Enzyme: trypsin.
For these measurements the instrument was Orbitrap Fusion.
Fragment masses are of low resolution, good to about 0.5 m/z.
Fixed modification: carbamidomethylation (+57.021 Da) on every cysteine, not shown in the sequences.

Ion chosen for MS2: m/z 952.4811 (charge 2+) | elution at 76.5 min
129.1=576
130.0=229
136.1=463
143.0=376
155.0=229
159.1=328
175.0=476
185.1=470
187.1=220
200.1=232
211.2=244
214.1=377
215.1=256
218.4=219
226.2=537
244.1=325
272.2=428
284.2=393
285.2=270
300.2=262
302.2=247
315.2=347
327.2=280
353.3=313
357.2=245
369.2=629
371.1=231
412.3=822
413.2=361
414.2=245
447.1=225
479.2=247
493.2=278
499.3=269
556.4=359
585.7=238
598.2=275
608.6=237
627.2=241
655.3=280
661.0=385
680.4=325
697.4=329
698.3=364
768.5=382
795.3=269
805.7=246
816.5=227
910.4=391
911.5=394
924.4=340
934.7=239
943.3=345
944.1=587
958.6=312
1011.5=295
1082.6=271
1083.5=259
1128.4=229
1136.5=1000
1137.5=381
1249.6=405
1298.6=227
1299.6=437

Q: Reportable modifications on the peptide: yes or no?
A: No.

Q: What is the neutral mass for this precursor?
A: The m/z less the proton mass (1.00728), all multiplied by 2, is 1902.948 Da.

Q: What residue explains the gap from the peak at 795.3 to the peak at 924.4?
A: Spacing 129.1 -> glutamate (E), residue mass 129.0.

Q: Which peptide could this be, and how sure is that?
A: KPWSGVIPDEDLASFSR
Confidence: 99%

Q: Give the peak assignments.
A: 1136.5 is y(10)+; 412.3 is b(3)+; 226.2 is b(2)+; 175.0 is y(1)+; 1249.6 is y(11)+; 768.5 is b(7)+; 1137.5 is y(10)+ isotope; 556.4 is b(5)+; 943.3 is precursor-H2O++; 924.4 is y(8)+; 159.1 is Imm-W; 680.4 is y(6)+; 655.3 is b(6)+; 499.3 is b(4)+; 795.3 is y(7)+; 479.2 is y(4)-NH3+

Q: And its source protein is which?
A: Isochorismatase hydrolase (MSMEI_4027, I7FGE6), residues 20 to 36 (shared; other genes: 1).

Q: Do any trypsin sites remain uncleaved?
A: Zero missed sites.